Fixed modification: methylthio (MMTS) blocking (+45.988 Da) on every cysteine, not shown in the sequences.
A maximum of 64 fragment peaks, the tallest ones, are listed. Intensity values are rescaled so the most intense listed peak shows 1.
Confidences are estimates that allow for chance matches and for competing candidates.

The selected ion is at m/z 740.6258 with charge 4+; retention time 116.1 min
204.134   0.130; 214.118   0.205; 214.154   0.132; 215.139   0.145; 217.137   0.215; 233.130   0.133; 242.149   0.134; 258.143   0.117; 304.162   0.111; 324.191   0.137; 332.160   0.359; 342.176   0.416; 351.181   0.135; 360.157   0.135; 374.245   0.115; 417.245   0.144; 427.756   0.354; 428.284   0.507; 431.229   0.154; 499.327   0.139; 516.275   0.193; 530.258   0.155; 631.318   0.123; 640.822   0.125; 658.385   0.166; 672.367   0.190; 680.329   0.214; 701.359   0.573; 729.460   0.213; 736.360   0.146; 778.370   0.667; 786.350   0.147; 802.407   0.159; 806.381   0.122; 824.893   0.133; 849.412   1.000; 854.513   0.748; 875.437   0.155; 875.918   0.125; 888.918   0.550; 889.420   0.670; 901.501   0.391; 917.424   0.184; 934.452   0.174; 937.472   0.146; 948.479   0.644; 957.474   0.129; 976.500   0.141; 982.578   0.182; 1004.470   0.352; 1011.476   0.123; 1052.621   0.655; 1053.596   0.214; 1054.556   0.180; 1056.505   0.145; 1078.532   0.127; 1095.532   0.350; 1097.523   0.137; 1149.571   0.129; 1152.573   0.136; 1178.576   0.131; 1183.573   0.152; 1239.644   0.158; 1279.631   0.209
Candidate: [Acetyl]-SLEREEPQHFGAGPAQMPTPVLQQAAK
ID confidence: 90%
Modified residues: acetylation on the N-terminus | Molecular formula: C129H203N37O41S | Monoisotopic mass: 2958.4658 Da | Error: +2.8 ppm | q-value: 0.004 | Observed mass: 2958.474 Da
Fragment matches: 854.51: y8 | 889.42: b16^2+ M+1 | 1052.62: y10 | 888.92: b16^2+ | 427.76: y8^2+ | 658.39: y6 | 786.35: b6 | 736.36: parent-NH3^4+ | 215.14: a2 | 417.25: y4 | 824.89: b15^2+ | 1011.48: b8

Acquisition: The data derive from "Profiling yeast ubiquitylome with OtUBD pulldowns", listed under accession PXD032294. The specimen is from Saccharomyces cerevisiae. The sample: material: whole cell lysate, affinity pulldown eluate; medium: YPD; time: mid-exponential phase. Digestion protease: trypsin. The instrument in this experiment was Q Exactive.